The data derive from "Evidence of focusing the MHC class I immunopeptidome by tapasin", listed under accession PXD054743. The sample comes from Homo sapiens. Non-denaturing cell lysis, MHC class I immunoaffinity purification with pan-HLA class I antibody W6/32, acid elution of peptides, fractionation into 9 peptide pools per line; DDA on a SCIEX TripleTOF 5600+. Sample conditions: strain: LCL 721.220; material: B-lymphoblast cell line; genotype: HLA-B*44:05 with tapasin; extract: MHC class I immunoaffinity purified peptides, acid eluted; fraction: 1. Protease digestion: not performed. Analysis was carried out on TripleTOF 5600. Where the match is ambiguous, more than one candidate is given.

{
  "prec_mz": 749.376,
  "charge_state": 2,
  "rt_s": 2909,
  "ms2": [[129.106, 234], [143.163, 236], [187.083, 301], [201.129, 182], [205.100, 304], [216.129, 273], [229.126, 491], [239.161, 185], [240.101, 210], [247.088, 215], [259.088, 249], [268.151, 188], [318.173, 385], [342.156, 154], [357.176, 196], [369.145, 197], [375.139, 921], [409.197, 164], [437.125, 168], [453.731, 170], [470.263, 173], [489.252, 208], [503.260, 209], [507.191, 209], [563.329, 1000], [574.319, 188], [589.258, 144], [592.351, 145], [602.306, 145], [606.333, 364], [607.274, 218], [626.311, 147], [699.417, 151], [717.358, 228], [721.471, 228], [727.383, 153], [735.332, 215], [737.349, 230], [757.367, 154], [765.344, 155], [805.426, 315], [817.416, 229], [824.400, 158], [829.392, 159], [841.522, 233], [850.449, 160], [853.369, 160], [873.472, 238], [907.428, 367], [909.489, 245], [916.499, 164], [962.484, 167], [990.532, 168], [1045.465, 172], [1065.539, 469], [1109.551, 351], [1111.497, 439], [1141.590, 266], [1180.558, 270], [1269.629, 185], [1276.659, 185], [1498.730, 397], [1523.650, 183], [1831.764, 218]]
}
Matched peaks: [(205.100, "y1"), (1141.590, "y9"), (1269.629, "y10"), (357.176, "b3"), (607.274, "b5"), (735.332, "b6"), (962.484, "b8"), (1109.551, "b9"), (1180.558, "b10"), (699.417, "y6-CH4SO"), (626.311, "y10-H2O²⁺"), (589.258, "b5-H2O")]
What it could be:
- VEQSYQKVM(+15.99)ALW [0.99]
Elemental formula: C68H104N16O20S | Monoisotopic mass: 1496.7334 Da | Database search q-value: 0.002 | Source protein: Microtubule-actin cross-linking factor 1, isoforms 1/2/3/4/5 (MACF1, Q9UPN3) | Residues: 936-947 | Observed mass: 1496.737 Da